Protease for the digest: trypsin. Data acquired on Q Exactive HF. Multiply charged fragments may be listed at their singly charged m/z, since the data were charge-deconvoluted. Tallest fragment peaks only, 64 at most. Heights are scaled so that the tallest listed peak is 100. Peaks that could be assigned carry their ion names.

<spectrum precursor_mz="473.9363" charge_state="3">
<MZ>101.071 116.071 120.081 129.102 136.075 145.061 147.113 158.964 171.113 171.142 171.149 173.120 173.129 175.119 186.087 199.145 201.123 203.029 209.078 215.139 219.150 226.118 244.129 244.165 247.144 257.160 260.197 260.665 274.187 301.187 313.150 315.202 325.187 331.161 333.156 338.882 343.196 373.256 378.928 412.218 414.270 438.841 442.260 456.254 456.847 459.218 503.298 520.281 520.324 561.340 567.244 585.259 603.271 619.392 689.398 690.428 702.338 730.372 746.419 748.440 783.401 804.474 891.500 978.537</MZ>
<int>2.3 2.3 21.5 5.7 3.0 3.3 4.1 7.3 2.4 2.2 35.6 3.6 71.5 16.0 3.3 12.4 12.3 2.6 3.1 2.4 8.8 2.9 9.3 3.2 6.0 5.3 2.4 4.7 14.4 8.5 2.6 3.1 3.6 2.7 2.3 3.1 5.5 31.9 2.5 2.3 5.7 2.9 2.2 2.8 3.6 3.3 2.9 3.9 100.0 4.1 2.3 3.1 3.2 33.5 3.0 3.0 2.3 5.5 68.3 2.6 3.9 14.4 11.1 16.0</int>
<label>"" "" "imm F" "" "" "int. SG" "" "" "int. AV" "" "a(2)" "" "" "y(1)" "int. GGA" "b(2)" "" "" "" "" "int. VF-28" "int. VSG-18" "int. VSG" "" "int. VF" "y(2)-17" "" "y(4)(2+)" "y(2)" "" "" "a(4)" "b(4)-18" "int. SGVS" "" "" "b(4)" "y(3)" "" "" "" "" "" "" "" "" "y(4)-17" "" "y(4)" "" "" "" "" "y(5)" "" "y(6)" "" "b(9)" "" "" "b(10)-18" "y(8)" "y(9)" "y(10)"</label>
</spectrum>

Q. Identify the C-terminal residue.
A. Arginine, symbol R.

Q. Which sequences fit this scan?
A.
  VVSGVSSGGAVFVVR | 0.99